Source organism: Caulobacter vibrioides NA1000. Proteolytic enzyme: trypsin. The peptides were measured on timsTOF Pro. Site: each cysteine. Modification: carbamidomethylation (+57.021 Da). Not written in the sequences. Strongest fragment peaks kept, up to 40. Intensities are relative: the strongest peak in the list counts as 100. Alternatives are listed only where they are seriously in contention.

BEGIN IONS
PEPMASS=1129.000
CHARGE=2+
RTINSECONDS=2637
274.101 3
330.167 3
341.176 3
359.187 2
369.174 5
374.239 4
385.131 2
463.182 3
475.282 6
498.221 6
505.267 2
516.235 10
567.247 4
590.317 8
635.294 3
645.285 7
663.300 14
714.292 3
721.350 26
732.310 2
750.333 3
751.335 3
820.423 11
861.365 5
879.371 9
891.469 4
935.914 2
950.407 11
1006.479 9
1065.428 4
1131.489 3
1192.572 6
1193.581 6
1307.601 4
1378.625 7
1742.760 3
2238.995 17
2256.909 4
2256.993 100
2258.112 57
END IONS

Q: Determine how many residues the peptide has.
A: A total of 20 residues.

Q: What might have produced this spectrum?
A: ADSIEFSEADWDAVMDTNLK
Certainty: near certain

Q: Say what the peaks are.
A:
374.24 y3 +NLK
475.28 y4 +T
590.32 y5 +D
721.35 y6 +M
820.42 y7 +V
891.47 y8 +A
1006.48 y9 +D
1192.57 y10 +W
1307.60 y11 +D
1378.63 y12 +A
935.91 y16(2+)
274.10 b3 +ADS
516.24 b5 +IE
663.30 b6 +F
750.33 b7 +S
879.37 b8 +E
950.41 b9 +A
1065.43 b10 +D
369.17 b4-18
498.22 b5-18
645.29 b6-18
732.31 b7-18
861.37 b8-18
2256.99 parent
330.17 int SIE
1193.58 y10+i